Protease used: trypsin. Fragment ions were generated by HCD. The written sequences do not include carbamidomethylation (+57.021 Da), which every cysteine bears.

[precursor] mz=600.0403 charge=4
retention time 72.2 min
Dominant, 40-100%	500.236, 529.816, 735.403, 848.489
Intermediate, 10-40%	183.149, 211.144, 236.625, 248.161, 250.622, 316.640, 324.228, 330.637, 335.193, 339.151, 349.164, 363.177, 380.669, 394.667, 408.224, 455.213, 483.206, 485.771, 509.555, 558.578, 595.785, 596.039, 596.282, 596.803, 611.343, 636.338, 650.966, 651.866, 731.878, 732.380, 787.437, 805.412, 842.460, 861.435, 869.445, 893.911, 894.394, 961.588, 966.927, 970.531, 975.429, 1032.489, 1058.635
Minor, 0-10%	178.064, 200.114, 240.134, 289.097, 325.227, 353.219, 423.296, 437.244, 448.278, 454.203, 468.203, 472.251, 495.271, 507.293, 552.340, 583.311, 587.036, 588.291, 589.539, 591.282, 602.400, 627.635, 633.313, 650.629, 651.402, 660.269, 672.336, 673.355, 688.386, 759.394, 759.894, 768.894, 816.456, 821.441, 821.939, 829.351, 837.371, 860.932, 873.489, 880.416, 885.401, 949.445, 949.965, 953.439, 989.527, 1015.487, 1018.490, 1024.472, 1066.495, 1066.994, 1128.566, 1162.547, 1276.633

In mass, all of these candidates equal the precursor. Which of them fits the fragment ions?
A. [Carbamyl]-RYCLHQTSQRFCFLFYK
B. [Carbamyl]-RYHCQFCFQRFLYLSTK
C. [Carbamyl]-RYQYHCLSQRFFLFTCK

Chosen: B ([Carbamyl]-RYHCQFCFQRFLYLSTK). Matched fragment ions of the b and y series: 2 for A, 25 for B and 2 for C.

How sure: 0.99
Peak assignments:
200.11  b1
248.16  y2
250.62  b3++
330.64  b4++
335.19  y3
363.18  b2
394.67  b5++
448.28  y4
468.20  b6++
472.25  a3
483.21  b3-NH3
500.24  b3
509.56  b10+++
558.58  b11+++
595.79  prec-NH3++++
596.04  prec-NH3++++ isotope
596.28  b12+++
611.34  y5
633.31  y14+++
650.63  b13+++
651.87  y10++
660.27  b4
731.88  y11++
732.38  y11++ isotope
805.41  y12++
837.37  b11++
860.93  y13-NH3++
861.44  y13-NH3++ isotope
869.45  y13++
885.40  b12-NH3++
893.91  b12++
949.45  y14++
966.93  b13-NH3++
975.43  b13++
1066.50  b15-H2O++
1066.99  b15-NH3++